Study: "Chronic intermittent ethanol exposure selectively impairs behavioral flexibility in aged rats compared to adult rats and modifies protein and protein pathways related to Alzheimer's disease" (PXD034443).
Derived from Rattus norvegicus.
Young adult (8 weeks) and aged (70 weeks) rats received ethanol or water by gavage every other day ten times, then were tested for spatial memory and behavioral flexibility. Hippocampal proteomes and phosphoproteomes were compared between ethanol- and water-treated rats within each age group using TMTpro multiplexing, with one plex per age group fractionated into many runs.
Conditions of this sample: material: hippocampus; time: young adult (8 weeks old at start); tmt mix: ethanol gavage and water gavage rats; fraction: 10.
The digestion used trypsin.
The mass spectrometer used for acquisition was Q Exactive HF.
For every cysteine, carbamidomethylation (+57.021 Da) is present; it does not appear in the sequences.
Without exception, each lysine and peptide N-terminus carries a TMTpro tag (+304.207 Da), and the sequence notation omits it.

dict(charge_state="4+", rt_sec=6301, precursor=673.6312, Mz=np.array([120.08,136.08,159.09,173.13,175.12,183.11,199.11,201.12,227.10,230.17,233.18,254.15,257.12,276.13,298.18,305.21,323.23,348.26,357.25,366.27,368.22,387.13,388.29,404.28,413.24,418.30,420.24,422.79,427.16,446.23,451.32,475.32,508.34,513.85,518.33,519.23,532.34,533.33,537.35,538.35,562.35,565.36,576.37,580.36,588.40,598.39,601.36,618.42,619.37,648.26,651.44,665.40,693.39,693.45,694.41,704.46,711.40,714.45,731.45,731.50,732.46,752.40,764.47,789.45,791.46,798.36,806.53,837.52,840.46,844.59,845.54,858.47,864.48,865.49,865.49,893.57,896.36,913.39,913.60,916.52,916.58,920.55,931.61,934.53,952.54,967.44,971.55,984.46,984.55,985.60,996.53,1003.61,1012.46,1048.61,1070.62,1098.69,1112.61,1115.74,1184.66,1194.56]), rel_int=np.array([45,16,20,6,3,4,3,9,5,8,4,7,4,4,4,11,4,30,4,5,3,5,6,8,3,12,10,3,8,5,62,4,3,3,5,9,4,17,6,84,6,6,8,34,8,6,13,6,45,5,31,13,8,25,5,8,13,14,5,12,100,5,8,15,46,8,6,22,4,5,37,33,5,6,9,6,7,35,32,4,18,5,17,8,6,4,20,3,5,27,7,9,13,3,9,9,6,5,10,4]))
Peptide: IGGSILASLSTFQQM[+15.9949]WISK (confident, 98%)
Molecular formula: C110[13C]14H201N25[15N]4O34S
Calculated monoisotopic mass: 2690.4963 Da
Mass error: -0.2 ppm
Intensity explained: 47%
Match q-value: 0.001
Precursor neutral mass: 2690.496 Da
Peptide ends: one end was not made by the enzyme
Assignments:
imm. F 120.08
imm. W 159.09
int. SI-CO 173.13
int. SI-H2O 183.11
int. SI 201.12
int. QQ 257.12
int. FQ 276.13
whole tag 305.21
b1 418.30
y1 451.32
b2 475.32
b3 532.34
y2 538.35
b4-H2O 601.36
b4 619.37
y3 651.44
a5 704.46
b5-H2O 714.45
b5 732.46
y4 837.52
b6 845.54
b7 916.58
y5-CH4SO 920.55
y5 984.55
b8-H2O 985.60
b8 1003.61
y6-CH4SO 1048.61
b9-H2O 1098.69
y6 1112.61